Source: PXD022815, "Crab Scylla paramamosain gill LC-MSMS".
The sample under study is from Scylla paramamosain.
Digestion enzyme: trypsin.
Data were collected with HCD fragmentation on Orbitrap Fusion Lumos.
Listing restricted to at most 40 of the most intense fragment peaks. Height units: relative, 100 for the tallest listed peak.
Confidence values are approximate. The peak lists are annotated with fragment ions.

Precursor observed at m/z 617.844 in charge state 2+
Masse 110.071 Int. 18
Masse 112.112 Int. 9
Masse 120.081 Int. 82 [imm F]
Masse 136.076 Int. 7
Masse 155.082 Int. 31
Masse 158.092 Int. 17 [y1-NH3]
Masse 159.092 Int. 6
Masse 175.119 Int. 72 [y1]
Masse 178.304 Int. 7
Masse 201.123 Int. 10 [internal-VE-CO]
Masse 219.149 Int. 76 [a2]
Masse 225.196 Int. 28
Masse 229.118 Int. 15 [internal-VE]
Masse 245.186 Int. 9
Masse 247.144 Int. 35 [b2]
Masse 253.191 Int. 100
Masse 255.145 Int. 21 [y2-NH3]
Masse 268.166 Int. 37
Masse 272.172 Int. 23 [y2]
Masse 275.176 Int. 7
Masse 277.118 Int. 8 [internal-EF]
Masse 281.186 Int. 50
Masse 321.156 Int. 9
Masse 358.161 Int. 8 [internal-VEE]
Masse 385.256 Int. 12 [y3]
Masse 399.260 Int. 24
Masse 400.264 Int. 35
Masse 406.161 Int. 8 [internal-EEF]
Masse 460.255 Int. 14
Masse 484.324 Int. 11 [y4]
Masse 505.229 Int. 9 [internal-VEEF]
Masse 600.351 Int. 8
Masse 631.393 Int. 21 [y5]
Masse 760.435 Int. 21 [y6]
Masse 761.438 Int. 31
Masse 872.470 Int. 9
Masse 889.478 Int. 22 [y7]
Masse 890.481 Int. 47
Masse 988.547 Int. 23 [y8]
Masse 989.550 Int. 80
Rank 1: FVVEEFVLPR (secure, 99%)
Formula: C60H91N13O15 | Theoretical neutral mass: 1233.6758 Da | Intensity explained: 47% | Measured neutral mass: 1233.673 Da | Order not fixed by the main ion series: F1-V2